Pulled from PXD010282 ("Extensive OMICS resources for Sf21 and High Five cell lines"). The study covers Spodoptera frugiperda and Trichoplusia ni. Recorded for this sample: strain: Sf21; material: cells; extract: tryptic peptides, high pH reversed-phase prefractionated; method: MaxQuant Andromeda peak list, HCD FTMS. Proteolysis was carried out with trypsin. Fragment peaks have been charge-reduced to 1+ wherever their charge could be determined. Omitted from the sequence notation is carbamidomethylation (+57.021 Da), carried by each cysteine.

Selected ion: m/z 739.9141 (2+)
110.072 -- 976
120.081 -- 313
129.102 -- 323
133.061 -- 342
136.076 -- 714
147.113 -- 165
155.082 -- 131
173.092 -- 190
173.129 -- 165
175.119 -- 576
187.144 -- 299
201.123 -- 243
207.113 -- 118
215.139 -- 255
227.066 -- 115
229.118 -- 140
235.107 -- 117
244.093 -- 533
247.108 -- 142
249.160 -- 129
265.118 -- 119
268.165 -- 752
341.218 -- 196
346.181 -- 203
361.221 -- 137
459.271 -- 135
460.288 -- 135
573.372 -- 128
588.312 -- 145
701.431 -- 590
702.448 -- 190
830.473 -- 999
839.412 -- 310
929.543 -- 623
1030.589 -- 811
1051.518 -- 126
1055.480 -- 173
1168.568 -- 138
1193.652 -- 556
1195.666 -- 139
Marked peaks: 175.12 = y1 +R, 361.22 = y3 +SV, 460.29 = y4 +V, 573.37 = y5 +I, 701.43 = y7 +GA, 830.47 = y8 +E, 929.54 = y9 +V, 1030.59 = y10 +T, 1193.65 = y11 +Y, 173.09 = b2 +AT, 155.08 = b2-H2O, 268.17 = b3-H2O, 173.13 = int(TV-CO), 187.14 = int(TI-CO), 201.12 = int(TV), 215.14 = int(TI), 229.12 = int(VE), 247.11 = int(YT-H2O), 265.12 = int(YT), 341.22 = int(GAIV), 136.08 = Y immonium
Match: ATIYTVEGAIVSVR, 99%
Molecular formula: C66H111N17O21
Precursor error: -0.3 ppm
Bonds covered: 10 of 13
From protein: SFRICE_007505 (SFRICE_007505, A0A2H1VTL6)
Position in protein: 103-116
Protein's organism: Spodoptera frugiperda
Measured neutral mass: 1477.814 Da
Stretches of unproven order: A1-T2, G8-A9, S12-V13